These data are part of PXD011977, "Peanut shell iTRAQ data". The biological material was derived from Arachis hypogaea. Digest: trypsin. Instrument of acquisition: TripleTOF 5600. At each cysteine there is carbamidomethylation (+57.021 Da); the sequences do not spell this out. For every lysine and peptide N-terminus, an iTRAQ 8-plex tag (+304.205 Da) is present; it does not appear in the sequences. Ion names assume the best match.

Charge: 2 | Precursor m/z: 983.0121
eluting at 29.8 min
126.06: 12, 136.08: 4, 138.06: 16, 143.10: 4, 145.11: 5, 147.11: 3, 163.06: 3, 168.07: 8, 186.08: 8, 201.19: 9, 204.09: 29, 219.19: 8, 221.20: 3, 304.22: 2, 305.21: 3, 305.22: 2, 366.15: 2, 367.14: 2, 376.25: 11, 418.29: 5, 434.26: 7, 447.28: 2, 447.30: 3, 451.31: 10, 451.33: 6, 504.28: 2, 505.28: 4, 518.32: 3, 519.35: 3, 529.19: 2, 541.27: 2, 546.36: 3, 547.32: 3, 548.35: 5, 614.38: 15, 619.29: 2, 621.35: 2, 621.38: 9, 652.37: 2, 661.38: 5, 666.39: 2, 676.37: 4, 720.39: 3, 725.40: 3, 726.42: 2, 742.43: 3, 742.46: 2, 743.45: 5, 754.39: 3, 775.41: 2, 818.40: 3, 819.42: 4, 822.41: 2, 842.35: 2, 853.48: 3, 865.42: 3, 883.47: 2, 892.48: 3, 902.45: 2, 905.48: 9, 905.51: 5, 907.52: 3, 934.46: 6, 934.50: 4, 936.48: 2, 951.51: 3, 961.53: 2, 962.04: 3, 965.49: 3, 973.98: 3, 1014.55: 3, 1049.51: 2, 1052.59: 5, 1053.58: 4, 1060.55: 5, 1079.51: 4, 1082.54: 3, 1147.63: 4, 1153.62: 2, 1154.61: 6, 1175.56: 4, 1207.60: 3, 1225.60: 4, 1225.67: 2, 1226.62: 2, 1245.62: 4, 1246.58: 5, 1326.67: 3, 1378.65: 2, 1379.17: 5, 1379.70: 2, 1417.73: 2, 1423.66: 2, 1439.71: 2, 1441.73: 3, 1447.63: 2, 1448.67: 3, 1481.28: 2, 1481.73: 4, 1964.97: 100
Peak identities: 136.08: Y immonium | 376.25: b(1) | 447.30: b(2) | 505.28: y(4)-NH3 | 518.32: b(3) | 621.38: y(5) | 720.39: b(5) | 883.47: b(6) | 934.46: y(8)-NH3 | 951.51: y(8) | 973.98: prec-H2O^2+ | 1082.54: y(9) | 1245.62: y(10) | 1447.63: y(12) | 1964.97: prec
Candidates:
  AAASDYMQSDVSFLR (confidence 0.90)
Modified residues: only the fixed ones
Calculated monoisotopic mass: 1963.9616 Da
Backbone bonds with an ion: 7 of 14
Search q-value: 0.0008
From protein: RRM domain-containing protein (Ahy_A08g038727, A0A445BU71)
Neutral mass: 1964.010 Da